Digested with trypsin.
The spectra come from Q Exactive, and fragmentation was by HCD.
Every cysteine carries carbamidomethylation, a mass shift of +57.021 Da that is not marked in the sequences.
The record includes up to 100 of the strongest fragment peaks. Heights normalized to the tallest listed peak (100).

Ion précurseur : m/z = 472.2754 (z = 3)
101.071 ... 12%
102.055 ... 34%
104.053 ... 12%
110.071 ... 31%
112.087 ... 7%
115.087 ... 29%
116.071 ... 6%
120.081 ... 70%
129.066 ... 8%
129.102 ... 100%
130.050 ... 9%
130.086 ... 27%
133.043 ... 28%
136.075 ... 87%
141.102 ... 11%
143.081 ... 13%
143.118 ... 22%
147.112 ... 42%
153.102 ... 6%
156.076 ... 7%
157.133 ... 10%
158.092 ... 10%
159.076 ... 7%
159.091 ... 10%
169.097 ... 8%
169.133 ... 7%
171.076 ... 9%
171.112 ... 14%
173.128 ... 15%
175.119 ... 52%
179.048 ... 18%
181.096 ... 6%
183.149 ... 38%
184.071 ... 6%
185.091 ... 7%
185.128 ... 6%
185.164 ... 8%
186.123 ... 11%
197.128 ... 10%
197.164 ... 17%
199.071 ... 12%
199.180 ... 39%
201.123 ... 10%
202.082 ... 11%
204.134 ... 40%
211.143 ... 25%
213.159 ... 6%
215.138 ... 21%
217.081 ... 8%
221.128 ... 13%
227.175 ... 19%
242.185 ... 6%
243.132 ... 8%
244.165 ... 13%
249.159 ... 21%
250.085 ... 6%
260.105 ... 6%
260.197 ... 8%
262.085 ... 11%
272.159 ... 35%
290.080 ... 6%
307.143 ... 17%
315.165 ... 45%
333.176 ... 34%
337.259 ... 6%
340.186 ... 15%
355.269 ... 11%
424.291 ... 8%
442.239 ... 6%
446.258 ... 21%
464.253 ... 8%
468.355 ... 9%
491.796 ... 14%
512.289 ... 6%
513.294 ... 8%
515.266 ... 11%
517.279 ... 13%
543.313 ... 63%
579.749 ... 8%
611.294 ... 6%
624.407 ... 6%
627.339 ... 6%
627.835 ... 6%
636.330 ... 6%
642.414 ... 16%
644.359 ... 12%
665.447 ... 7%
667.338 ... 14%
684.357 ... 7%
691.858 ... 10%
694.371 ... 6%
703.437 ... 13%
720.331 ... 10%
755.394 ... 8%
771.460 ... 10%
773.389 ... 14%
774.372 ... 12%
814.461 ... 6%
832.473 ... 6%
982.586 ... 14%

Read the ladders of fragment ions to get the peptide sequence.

The precursor has m/z 472.2754 and charge 3+, which gives a neutral mass of 1413.804 Da.

The y-ion series, read from the C-terminus, with a start of 19.018 (water plus a proton):
y1 147.112: +128.094 = K
y2 204.134: +57.022 = G
y3 333.176: +129.042 = E
y4 446.258: +113.082 = L/I
y5 543.313: +97.055 = P
y6 644.359: +101.046 = T
MH+ minus the last y ion: 770.45 = a gap, not read here

b ions in order from the N-terminus, measured from a proton (1.007):
b2 242.185: +241.178 = tentatively K + L/I, order unknown
b3 355.269: +113.084 = L/I
b4 468.355: +113.086 = L/I
b6 642.414: +174.059 = possibly S + S
b7 771.460: +129.046 = E

Together the steps give [241.178 Da]LL[174.059 Da]ETPLEGK, with each open stretch written as its mass. Mass does not tell L from I, so L stands for either.

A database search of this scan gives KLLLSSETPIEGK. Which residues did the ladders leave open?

KL weighs 241.179, for the gap of 241.178.
SS weighs 174.064, for the gap of 174.059.
Total: 1413.808 Da calculated, 1413.804 Da from the precursor.

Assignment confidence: almost certain, 99%
Matched peaks:
129.102 → y_1-H2O
543.313 → y_5
315.165 → y_3-H2O
147.112 → y_1
204.134 → y_2
272.159 → y_5^2+
333.176 → y_3
102.055 → E immonium
130.086 → y_1-NH3
446.258 → y_4
642.414 → b_6
340.186 → int PIE
644.359 → y_6
355.269 → b_3
186.123 → y_2-H2O
771.460 → b_7
468.355 → b_4
755.394 → y_7-H2O
169.133 → b_3-H2O^2+
337.259 → b_3-H2O
624.407 → b_6-H2O
242.185 → b_2
627.339 → y_6-NH3